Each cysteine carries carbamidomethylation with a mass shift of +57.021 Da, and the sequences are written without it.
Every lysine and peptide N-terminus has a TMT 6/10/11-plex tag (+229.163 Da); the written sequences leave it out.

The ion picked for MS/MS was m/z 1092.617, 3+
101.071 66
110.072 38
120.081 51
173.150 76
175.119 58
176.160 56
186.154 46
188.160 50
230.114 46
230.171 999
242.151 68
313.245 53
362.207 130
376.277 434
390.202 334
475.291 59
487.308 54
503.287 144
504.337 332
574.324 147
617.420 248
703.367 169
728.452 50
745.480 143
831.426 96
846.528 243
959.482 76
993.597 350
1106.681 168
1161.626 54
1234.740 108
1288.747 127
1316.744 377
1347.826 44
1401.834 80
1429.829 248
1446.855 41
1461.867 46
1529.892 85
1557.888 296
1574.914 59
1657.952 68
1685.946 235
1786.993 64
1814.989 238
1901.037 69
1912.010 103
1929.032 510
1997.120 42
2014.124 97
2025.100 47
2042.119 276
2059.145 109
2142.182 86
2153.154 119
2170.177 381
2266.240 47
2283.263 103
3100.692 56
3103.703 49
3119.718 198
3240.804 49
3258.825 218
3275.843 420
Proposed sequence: CLAEQQKLQQENLQIFTQLQK
ID confidence: very high
PTMs: only the fixed ones | Elemental formula: C136[13C]12H246N35[15N]3O42S | Monoisotopic mass: 3274.8316 Da | Explained intensity: 87% | Protein: Serine/threonine-protein kinase Nek9 (NEK9, Q8TD19) | Observed mass: 3274.829 Da
Annotated peaks:
101.071 66 imm(Q)
110.072 38 ?
120.081 51 imm(F)
173.150 76 ?
175.119 58 ?
176.160 56 ?
186.154 46 ?
188.160 50 ?
230.114 46 TQ internal
230.171 999 intact tag
242.151 68 LQ internal
313.245 53 ?
362.207 130 a1
376.277 434 y1
390.202 334 b1
475.291 59 a2
487.308 54 y2-NH3
503.287 144 b2
504.337 332 y2
574.324 147 b3
617.420 248 y3
703.367 169 b4
728.452 50 y4-NH3
745.480 143 y4
831.426 96 b5
846.528 243 y5
959.482 76 b6
993.597 350 y6
1106.681 168 y7
1161.626 54 ?
1234.740 108 y8
1288.747 127 a7
1316.744 377 b7
1347.826 44 y9
1401.834 80 a8
1429.829 248 b8
1446.855 41 ?
1461.867 46 y10
1529.892 85 a9
1557.888 296 b9
1574.914 59 ?
1657.952 68 a10
1685.946 235 b10
1786.993 64 a11
1814.989 238 b11
1901.037 69 a12
1912.010 103 b12-NH3
1929.032 510 b12
1997.120 42 ?
2014.124 97 a13
2025.100 47 b13-NH3
2042.119 276 b13
2059.145 109 ?
2142.182 86 a14
2153.154 119 b14-NH3
2170.177 381 b14
2266.240 47 b15-NH3
2283.263 103 b15
3100.692 56 ?
3103.703 49 ?
3119.718 198 ?
3240.804 49 ?
3258.825 218 ?
3275.843 420 precursor

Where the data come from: The sample comes from Homo sapiens. Conditions of this sample: strain: iPSC line with NKX2-1 GFP and SFTPC tdTomato reporters; material: iPSC-derived alveolar epithelial type 2 cells; genotype: doxycycline-inducible KRAS G12D in AAVS1; extract: whole proteome; tmt mix: doxycycline vs vehicle. Enzyme used for proteolysis: trypsin. Measured on Q Exactive HF-X. Where isotope peaks gave a fragment's charge, it was converted to its singly charged m/z.